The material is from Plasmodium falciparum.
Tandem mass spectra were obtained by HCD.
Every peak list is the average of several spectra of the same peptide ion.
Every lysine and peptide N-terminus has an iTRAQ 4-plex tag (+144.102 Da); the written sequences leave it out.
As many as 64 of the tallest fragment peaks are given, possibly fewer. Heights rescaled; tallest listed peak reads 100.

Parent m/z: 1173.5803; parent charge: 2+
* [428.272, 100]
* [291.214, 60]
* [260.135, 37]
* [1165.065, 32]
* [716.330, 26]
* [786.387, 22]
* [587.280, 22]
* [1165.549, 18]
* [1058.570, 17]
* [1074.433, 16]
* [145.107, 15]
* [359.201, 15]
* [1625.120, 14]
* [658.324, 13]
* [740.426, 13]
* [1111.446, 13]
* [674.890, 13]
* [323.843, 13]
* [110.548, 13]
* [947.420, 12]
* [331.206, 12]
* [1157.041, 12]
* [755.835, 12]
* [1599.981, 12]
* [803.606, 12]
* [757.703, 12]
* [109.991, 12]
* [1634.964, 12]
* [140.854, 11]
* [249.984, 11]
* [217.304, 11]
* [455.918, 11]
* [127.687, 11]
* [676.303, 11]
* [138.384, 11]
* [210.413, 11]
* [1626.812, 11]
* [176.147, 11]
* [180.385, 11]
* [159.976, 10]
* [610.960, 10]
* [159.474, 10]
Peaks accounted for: whole tag (145.107); b1 (260.135); y1 (291.214); a2 (331.206); b2 (359.201); y2 (428.272); b4 (587.280); y4 (658.324); b5 (716.330); y5 (786.387); y6 (1058.570); b8 (1074.433); p-NH3²⁺ (1165.065); p-NH3²⁺ 13C (1165.549)
Leading candidate: DVNNEENDTIKQDDHK [confident, 99%]
Modified residues: only the fixed ones; Elemental formula: C88[13C]9H156N27[15N]3O37; Share of listed intensity explained: 55%